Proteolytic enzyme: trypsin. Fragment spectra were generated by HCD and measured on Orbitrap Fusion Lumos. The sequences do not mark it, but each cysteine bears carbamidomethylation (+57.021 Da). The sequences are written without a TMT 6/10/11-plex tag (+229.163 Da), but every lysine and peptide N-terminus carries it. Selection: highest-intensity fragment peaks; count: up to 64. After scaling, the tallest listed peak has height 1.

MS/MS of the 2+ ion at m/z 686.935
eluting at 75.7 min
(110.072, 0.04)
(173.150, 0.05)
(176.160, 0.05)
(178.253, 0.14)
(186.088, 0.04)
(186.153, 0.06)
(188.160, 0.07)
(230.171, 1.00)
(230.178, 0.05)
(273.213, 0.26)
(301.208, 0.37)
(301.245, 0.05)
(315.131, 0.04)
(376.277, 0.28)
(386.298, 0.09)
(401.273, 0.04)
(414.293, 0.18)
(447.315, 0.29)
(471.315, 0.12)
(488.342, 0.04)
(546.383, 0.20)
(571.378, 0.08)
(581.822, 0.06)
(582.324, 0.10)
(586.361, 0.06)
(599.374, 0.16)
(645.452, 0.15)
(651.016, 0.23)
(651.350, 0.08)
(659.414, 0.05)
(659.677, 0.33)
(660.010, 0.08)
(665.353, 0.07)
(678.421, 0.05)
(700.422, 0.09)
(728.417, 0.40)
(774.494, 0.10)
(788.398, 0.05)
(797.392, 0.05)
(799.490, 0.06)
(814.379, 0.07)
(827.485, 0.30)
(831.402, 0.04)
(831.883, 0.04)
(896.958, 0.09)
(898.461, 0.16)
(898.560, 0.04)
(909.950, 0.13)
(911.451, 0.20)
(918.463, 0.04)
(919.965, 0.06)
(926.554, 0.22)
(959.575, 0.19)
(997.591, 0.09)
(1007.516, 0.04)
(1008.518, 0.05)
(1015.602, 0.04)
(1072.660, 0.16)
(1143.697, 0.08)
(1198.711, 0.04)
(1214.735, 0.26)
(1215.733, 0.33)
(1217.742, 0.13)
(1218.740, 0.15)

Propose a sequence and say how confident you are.
ALGQEVVAK 99%

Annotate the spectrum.
186.088: int(GQ), 230.171: intact tag, 273.213: a1, 301.208: b1, 315.131: int(GQE), 376.277: y1, 386.298: a2, 414.293: b2, 447.315: y2, 471.315: b3, 546.383: y3, 571.378: a4, 599.374: b4, 645.452: y4, 678.421: parent-17^2, 700.422: a5, 728.417: b5, 774.494: y5, 799.490: a6, 827.485: b6, 898.560: a7, 926.554: b7, 959.575: y7, 997.591: b8, 1072.660: y8

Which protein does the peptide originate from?
Methionine--tRNA ligase (metG, B8FY31), residues 385 to 393.